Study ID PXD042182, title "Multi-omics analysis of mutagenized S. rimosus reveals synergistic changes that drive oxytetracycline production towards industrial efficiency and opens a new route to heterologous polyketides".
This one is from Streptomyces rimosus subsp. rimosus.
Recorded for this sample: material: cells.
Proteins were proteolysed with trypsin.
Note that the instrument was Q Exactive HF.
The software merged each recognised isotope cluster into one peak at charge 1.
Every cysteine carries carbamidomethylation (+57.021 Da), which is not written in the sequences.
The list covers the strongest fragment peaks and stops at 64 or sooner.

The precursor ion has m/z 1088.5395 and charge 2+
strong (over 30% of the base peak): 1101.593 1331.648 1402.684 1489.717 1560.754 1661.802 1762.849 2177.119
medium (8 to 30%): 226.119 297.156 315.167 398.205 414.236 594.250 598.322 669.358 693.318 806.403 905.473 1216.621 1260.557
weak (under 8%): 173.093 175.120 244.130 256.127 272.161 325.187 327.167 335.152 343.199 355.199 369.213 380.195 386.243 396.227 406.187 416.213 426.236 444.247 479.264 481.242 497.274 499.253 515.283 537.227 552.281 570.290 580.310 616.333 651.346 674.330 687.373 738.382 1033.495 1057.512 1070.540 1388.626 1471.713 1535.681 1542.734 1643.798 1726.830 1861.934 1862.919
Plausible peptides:
1. AATAVTTASADDPVVIVGMACR - 0.99
Modified residues: only the fixed ones | Theoretical neutral mass: 2175.0664 Da | Intensity explained: 80% | Bond coverage: 18 of 21 | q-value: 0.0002 | Species: Streptomyces rimosus | Neutral mass: 2175.064 Da
Identified fragments:
m/z 173.093: int(AT)
m/z 175.120: y(1)
m/z 226.119: b(3)-H2O
m/z 244.130: b(3)
m/z 272.161: int(TAV)
m/z 297.156: b(4)-H2O
m/z 315.167: b(4)
m/z 335.152: y(2)
m/z 343.199: int(ATAV)
m/z 386.243: a(5)
m/z 396.227: b(5)-H2O
m/z 406.187: y(3)
m/z 414.236: b(5)
m/z 497.274: b(6)-H2O
m/z 515.283: b(6)
m/z 537.227: y(4)
m/z 594.250: y(5)
m/z 598.322: b(7)-H2O
m/z 616.333: b(7)
m/z 669.358: b(8)-H2O
m/z 687.373: b(8)
m/z 693.318: y(6)
m/z 806.403: y(7)
m/z 905.473: y(8)
m/z 1101.593: y(10)
m/z 1216.621: y(11)
m/z 1331.648: y(12)
m/z 1402.684: y(13)
m/z 1471.713: y(14)-H2O
m/z 1489.717: y(14)
m/z 1542.734: y(15)-H2O
m/z 1560.754: y(15)
m/z 1643.798: y(16)-H2O
m/z 1661.802: y(16)
m/z 1762.849: y(17)
m/z 1861.934: y(18)